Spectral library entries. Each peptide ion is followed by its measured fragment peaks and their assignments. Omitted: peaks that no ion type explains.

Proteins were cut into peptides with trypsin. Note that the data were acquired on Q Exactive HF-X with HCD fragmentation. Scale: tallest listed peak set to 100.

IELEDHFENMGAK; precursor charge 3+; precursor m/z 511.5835
"102.06","12.3" "Imm-E"
"104.05","8.9" "Imm-M"
"110.07","29.5" "Imm-H"
"120.08","30.1" "Imm-F"
"129.10","47.9" "y1-18"
"130.09","22.9" "y1-17"
"147.11","33.9" "y1"
"215.14","100.0" "a2"
"218.15","13.0" "y2"
"225.10","11.4" "DH-28 internal"
"225.12","7.0" "b2-18"
"243.14","49.9" "b2"
"244.10","28.5" "EN internal"
"253.09","8.5" "DH internal"
"275.18","20.4" "y3"
"406.22","8.7" "y4"
"467.22","38.3" "y8^2+"
"520.26","13.6" "y5"
"524.74","25.0" "y9^2+"
"580.25","22.7" "y10-18^2+"
"589.26","20.2" "y10^2+"
"645.80","65.4" "y11^2+"
"649.30","20.3" "y6"
"710.32","39.7" "y12^2+"
"796.38","39.9" "y7"
"933.44","12.9" "y8"
"1048.46","12.2" "y9"
"1177.51","6.9" "y10"
Certainty: very likely

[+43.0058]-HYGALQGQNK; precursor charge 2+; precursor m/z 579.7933
"101.07","18.5" "Imm-Q"
"110.07","99.0" "Imm-H"
"129.07","9.9" "GA internal"
"129.10","51.1" "y1-18"
"130.09","10.8" "y1-17"
"136.08","12.9" "Imm-Y"
"147.11","24.1" "y1"
"153.08","79.2" "a1"
"181.07","94.0" "b1"
"244.13","15.9" "y2-17"
"261.16","33.7" "y2"
"344.14","25.4" "b2"
"446.24","54.4" "y4"
"472.20","13.1" "b4"
"481.25","12.8" "y9-17^2+"
"557.27","20.8" "y5-17"
"571.28","52.0" "p-17^2+"
"574.30","27.8" "y5"
"687.39","32.0" "y6"
"696.32","13.1" "b6-17"
"758.43","25.0" "y7"
"815.45","100.0" "y8"
"978.51","83.2" "y9"
Certainty: very likely